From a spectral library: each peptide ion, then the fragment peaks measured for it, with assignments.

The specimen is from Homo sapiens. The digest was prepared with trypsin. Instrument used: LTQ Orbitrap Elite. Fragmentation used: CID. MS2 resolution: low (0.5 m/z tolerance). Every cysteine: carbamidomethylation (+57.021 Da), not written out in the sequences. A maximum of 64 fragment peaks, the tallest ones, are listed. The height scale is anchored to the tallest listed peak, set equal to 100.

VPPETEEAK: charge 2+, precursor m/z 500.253
169.2 (3) a2, 197.1 (8) b2, 210.5 (1), 218.2 (2) y2, 329.0 (2), 354.2 (1), 359.6 (3), 395.4 (1), 402.4 (14) y7++, 447.3 (1)
450.9 (100) y8++, 451.7 (2), 464.3 (1), 471.3 (4), 472.5 (1), 476.3 (2), 527.9 (2), 547.1 (6), 570.4 (2), 576.8 (3)
578.5 (2), 597.3 (1), 609.5 (4), 611.6 (1), 628.5 (2), 653.4 (2) b6, 662.4 (2), 670.0 (1), 671.8 (1), 683.4 (2)
706.5 (2) y6, 716.5 (1), 764.8 (1), 771.4 (1), 782.5 (6) b7, 803.4 (64) y7, 804.4 (12) y7 M+1, 900.6 (1)
Match confidence: 99%